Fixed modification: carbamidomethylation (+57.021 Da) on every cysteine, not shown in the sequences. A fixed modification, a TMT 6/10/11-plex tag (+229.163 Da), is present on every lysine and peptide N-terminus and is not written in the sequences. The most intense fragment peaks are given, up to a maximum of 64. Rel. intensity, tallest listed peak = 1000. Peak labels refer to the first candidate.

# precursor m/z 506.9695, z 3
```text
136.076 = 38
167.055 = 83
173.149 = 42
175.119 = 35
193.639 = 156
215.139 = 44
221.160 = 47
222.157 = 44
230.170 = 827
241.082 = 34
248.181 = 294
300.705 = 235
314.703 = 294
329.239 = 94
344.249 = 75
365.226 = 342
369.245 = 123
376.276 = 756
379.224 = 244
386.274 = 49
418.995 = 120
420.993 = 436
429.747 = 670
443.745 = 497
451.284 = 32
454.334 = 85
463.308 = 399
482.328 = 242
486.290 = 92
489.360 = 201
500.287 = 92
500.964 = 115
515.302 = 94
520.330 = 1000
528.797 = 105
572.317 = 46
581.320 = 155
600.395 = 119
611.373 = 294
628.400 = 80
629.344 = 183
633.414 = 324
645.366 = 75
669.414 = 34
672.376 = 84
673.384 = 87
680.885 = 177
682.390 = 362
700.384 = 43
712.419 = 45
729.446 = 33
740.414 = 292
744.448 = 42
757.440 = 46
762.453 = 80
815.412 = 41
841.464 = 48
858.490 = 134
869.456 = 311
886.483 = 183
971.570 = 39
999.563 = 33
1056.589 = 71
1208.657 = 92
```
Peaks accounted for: 193.64: b1^2+, 230.17: whole tag, 314.70: b3^2+, 376.28: y1, 379.22: b4^2+, 386.27: b1, 443.75: b5^2+, 463.31: y2, 482.33: b2-NH3, 500.29: b6^2+, 500.96: precursor-H2O^3+, 520.33: y3, 528.80: b7^2+, 572.32: b8^2+, 611.37: b3-NH3, 628.40: b3, 633.41: y4, 729.45: a4, 740.41: b4-NH3, 744.45: y5-H2O, 757.44: b4, 762.45: y5, 858.49: a5, 869.46: b5-NH3, 886.48: b5, 971.57: a6, 999.56: b6, 1056.59: b7
Best hit: RIEEELGSK 0.99
Chemical formula: C60[13C]8H117N15[15N]2O21
Backbone bonds with an ion: 7 of 8
Organism: Homo sapiens
Measured neutral mass: 1517.887 Da
Cleavage: one end was not made by the enzyme
Stretches of unproven order: I2-E3

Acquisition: The sample derives from Homo sapiens. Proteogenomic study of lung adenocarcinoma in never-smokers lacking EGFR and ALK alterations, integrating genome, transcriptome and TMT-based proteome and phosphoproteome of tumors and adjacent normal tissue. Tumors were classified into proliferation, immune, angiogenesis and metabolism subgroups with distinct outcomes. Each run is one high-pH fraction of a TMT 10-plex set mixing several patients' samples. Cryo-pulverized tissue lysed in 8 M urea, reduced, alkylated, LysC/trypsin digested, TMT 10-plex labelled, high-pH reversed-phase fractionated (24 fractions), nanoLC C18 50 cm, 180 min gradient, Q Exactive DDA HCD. Experimental condition: material: lung tissue; clinical group: never-smoker lung adenocarcinoma without EGFR or ALK alteration; extract: tryptic peptides, high-pH reversed-phase fraction, global proteome; fraction: 6. enzyme=trypsin. Fragmentation by HCD; spectra measured on Q Exactive.